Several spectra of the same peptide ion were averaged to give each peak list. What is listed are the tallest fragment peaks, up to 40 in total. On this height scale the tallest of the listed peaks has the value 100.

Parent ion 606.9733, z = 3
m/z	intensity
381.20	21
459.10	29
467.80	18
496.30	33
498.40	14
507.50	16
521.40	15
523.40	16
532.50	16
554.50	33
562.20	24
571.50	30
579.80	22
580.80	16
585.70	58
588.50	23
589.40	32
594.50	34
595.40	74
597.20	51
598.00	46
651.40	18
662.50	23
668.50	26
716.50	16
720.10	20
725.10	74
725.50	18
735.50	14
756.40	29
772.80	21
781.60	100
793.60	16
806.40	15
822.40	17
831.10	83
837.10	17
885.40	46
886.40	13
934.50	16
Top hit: GTVLLHNAQEM[+15.9949]LDFSK (confidence 0.99)
Chemical formula: C79H127N21O26S; Monoisotopic mass: 1817.8982 Da; Explained intensity: 55%; Source protein: Probable T-complex protein 1 subunit theta (cct8, P78921); Protein's organism: Schizosaccharomyces pombe; Order not shown by the fragments: G1-T2, H6-N7, M11-L12
Annotated peaks: {"381.20": "y3", "467.80": "b9^2+", "496.30": "y4", "507.50": "y8^2+", "521.40": "y13^3+", "523.40": "b10-H2O^2+", "532.50": "b10^2+", "554.50": "y14^3+", "662.50": "b12^2+", "668.50": "y11^2+", "720.10": "b13^2+", "725.10": "y12^2+", "735.50": "b7", "756.40": "y6", "781.60": "y13^2+", "793.60": "b14^2+", "806.40": "b8", "831.10": "y14^2+", "837.10": "b15^2+", "885.40": "y7", "886.40": "y7 13C", "934.50": "b9"}

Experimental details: Sampled organism(s): Schizosaccharomyces pombe. Dissociation method: CID. Fragments were measured at unit resolution, so match them within 0.5 m/z.